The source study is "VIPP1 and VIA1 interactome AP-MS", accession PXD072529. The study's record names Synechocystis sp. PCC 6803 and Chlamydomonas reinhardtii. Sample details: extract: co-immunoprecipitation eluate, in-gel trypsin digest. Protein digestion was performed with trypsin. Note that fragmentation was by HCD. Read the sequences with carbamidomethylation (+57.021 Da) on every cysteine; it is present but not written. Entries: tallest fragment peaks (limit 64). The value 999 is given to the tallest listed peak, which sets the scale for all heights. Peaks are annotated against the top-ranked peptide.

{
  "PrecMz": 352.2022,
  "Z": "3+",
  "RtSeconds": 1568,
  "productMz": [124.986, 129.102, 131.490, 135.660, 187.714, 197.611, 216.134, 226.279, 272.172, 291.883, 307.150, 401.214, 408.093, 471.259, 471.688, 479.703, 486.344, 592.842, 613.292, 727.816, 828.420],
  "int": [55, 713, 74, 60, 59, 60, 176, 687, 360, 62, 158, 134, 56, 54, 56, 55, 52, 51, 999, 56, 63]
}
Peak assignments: [(272.172, "y_2 +PR"), (401.214, "y_3 +E"), (613.292, "y_5 +PD"), (307.150, "y_5++"), (828.420, "y_7 +SK"), (471.259, "y_8++ +L"), (216.134, "internal SK")]
Shortlist:
  ILSKPDEPR, confident, 99%
Modified residues: none
Monoisotopic mass: 1053.5819 Da
Precursor mass error: +2.8 ppm
Explained intensity: 48%
Bond coverage: 5 of 8
Source protein: Prohibitin (CHLRE_12g519350v5, A8J633)
Protein positions: 102-110
Organism: Chlamydomonas reinhardtii
Order taken from the database: S3-K4, P5-D6, P8-R9